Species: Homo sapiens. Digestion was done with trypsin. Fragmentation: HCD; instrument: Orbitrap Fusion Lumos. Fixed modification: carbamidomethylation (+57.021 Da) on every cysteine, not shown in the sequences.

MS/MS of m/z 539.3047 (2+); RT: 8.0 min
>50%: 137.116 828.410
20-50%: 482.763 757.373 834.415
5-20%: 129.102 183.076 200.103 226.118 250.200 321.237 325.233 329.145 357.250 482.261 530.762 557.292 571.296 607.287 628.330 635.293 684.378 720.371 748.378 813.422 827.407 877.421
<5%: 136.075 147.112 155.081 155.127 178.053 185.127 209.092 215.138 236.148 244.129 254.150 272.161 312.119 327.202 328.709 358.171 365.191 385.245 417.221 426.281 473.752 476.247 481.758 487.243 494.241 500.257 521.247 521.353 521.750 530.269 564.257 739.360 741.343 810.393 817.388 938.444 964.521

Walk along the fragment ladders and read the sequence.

Precursor at m/z 539.3047 and 2+, hence neutral mass 1076.595 Da.

The y ions, taken from the C-terminus, build up from water plus a proton (19.018):
y1 185.127: +166.109 = R(+10.01)
y3 327.202: +142.075 = a mass that would fit A + A
y5 557.292: +230.090 = a gap that may be E + T, or M + V (this step gives no order)
y6 628.330: +71.038 = A
y7 757.373: +129.043 = E
y8 828.410: +71.037 = A
y9 964.521: +136.111 = K(+8.01)
MH+ exceeds the last y ion by 113.08, corresponding to L/I

The b-ion series, read from the N-terminus, with a start of 1.007 (one proton):
b ion 250.200: +249.193 = an open gap
b ion 321.237: +71.037 = A

These steps get as far as LK[Label:13C(6)15N(2)]AEA(230.090 Da)(142.075 Da)R[Label:13C(6)15N(4)], leaving the gaps open. Any L could be I.

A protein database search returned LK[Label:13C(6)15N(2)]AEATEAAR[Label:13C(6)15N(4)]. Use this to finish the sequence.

230.090 Da is TE, whose residues add up to 230.090.
142.075 Da is AA, whose residues add up to 142.074.
The peptide's calculated mass is 1076.594 Da.

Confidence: 99%
Fragment assignments: 185.127 -> y1 | 327.202 -> y3 | 557.292 -> y5 | 628.330 -> y6 | 757.373 -> y7 | 828.410 -> y8 | 964.521 -> y9 | 482.763 -> y9^2+ | 250.200 -> b2 | 321.237 -> b3 | 739.360 -> y7-H2O | 810.393 -> y8-H2O